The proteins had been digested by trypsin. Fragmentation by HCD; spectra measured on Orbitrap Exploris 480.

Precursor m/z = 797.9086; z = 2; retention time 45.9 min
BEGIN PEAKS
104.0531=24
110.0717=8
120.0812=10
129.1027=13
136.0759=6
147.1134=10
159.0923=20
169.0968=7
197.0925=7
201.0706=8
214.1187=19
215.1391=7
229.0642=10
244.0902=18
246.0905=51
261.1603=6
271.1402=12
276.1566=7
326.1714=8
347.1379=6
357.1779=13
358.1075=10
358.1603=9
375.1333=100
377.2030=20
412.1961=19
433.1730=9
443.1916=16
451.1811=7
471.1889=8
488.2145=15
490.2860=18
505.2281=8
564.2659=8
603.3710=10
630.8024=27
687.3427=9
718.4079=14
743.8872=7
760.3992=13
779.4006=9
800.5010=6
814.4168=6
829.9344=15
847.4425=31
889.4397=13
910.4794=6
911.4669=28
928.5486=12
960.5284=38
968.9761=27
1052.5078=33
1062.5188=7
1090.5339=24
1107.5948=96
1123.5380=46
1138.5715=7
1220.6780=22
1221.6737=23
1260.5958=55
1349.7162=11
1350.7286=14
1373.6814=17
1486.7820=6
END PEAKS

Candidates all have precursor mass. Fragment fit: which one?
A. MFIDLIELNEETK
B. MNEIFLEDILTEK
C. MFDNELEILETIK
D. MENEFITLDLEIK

MNEIFLEDILTEK, labeled B. Looking at matched b and y ions, we get 2 for A, 14 for B, 3 for C and 3 for D.

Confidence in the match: 99%
What each peak is:
m/z 147.1134: y1
m/z 276.1566: y2
m/z 377.2030: y3
m/z 490.2860: y4
m/z 603.3710: y5
m/z 718.4079: y6
m/z 847.4425: y7
m/z 960.5284: y8
m/z 1107.5948: y9
m/z 1220.6780: y10
m/z 1349.7162: y11
m/z 246.0905: b2
m/z 375.1333: b3
m/z 488.2145: b4
m/z 129.1027: y1-H2O
m/z 229.0642: b2-NH3
m/z 358.1075: b3-NH3
m/z 471.1889: b4-NH3
m/z 347.1379: a3
m/z 215.1391: internal-LT
m/z 261.1603: internal-IF
m/z 357.1779: internal-NEI
m/z 358.1603: internal-LED
m/z 505.2281: internal-FLED
m/z 104.0531: Imm-M
m/z 120.0812: Imm-F
m/z 1221.6737: y10 isotope
m/z 1350.7286: y11 isotope